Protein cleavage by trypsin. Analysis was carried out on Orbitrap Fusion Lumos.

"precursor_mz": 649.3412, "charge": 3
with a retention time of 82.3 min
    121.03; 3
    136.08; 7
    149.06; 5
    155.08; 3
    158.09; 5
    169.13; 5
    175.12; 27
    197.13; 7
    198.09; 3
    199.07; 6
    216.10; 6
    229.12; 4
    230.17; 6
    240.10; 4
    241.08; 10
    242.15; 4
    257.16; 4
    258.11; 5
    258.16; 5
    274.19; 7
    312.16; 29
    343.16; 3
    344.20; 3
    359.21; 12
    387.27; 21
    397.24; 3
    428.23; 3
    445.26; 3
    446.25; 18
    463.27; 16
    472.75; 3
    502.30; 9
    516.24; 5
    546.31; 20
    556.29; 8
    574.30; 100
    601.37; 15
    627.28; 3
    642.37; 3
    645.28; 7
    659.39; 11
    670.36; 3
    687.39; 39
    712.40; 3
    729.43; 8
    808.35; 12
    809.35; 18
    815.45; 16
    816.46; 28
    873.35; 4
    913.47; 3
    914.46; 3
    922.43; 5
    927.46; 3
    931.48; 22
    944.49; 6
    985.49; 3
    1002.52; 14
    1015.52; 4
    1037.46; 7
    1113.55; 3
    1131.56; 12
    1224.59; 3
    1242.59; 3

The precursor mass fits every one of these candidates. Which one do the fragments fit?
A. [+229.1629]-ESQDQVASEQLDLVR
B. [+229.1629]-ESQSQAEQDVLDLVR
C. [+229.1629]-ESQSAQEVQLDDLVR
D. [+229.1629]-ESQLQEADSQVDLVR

[+229.1629]-ESQLQEADSQVDLVR, candidate D. Matched b and y ions by option: 7 for A, 7 for B, 7 for C and 17 for D.

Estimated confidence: 99%
Fragment annotation: {"574.30": "b3", "687.39": "b4", "816.46": "y7", "175.12": "y1", "931.48": "y8", "387.27": "y3", "546.31": "a3", "446.25": "b2", "815.45": "b5", "601.37": "y5", "1002.52": "y9", "1131.56": "y10", "359.21": "b1", "659.39": "a4", "502.30": "y4", "556.29": "b3-H2O", "729.43": "y6", "274.19": "y2", "230.17": "intact tag", "944.49": "b6", "216.10": "internal-SQ", "258.11": "internal-QE", "158.09": "y1-NH3", "257.16": "y2-NH3", "240.10": "internal-QE-H2O", "1015.52": "b7", "229.12": "internal-DL", "242.15": "internal-QL", "1242.59": "y11-NH3", "428.23": "b2-H2O", "985.49": "y9-NH3", "927.46": "b6-NH3", "712.40": "y6-NH3", "913.47": "y8-H2O", "343.16": "internal-QVD", "670.36": "b4-NH3", "198.09": "internal-SQ-H2O", "914.46": "y8-NH3", "1113.55": "y10-H2O"}